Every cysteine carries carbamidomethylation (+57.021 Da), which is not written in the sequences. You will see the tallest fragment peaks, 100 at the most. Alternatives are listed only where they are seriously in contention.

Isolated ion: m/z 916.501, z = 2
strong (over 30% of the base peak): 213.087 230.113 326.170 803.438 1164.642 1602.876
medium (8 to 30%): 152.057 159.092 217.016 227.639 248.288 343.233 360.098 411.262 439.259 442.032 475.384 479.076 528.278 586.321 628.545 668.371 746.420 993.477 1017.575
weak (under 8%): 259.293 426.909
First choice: TQPDLIFTIGGAQFPVK
P(correct): 0.90
Monoisotopic mass: 1830.9880 Da | Matched intensity: 71% | Backbone bonds with an ion: 6 of 16 | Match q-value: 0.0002 | From protein: Aspartic protease 1 (asp-1, G5EEI4) | Residues: 318-334 | Measured neutral mass: 1830.987 Da | Residues whose order the peaks leave open: T1-Q2, P3-I6, T8-I9, G11-F14, P15-K17
Marked peaks: b2-NH3+ (213.087), b2+ (230.113), internal PDL (326.170), y3+ (343.233), internal PDLIF (586.321), b6+ (668.371), y7+ (746.420), y8+ (803.438), y10+ (1017.575), y11+ (1164.642), y15+ (1602.876)

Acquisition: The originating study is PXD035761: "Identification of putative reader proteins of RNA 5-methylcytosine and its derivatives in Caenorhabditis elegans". Source species: Caenorhabditis elegans. The sample: material: whole worm lysate, RNA bait pulldown; time: gravid adult; medium: NGM plates with E. coli HB101. Digestion: trypsin. Spectra were acquired on Q Exactive. Fragments with a clear isotope pattern were recalculated as singly charged ions.